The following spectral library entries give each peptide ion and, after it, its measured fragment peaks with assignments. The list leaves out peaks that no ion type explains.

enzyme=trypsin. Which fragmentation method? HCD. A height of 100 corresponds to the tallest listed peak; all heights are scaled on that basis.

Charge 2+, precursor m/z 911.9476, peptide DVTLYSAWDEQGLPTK
(129.101, 16) y1-H2O
(147.113, 26) y1
(159.090, 38) Imm-W
(187.107, 35) a2
(215.100, 26) b2
(248.159, 22) y2
(298.139, 88) b3-H2O
(316.151, 63) b3
(345.214, 96) y3
(515.314, 34) y5
(1073.526, 44) y9
(1144.573, 39) y10
(1231.601, 100) y11
Confidence: confident, 99%

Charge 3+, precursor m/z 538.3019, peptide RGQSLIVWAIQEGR
(159.091, 74) Imm-W
(175.118, 24) y1
(470.754, 38) y8-H2O(2+)
(489.241, 57) y4
(542.306, 63) b5
(602.324, 89) y5
(655.388, 94) b6
(673.363, 96) y6
(726.460, 27) a7
(754.457, 100) b7
(859.437, 82) y7
(958.508, 23) y8
(1011.569, 21) b9
Confidence: confident, 99%

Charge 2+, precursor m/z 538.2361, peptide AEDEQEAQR
(102.054, 8) Imm-E
(173.091, 60) a2
(175.118, 10) y1
(201.086, 40) b2
(245.076, 19) ED internal
(303.179, 10) y2
(316.115, 20) b3
(373.135, 8) DEQ internal
(374.213, 29) y3
(503.257, 33) y4
(614.284, 9) y5-NH3
(631.315, 41) y5
(760.360, 23) y6
(858.359, 7) y7-NH3
(875.384, 100) y7
Confidence: confident, 99%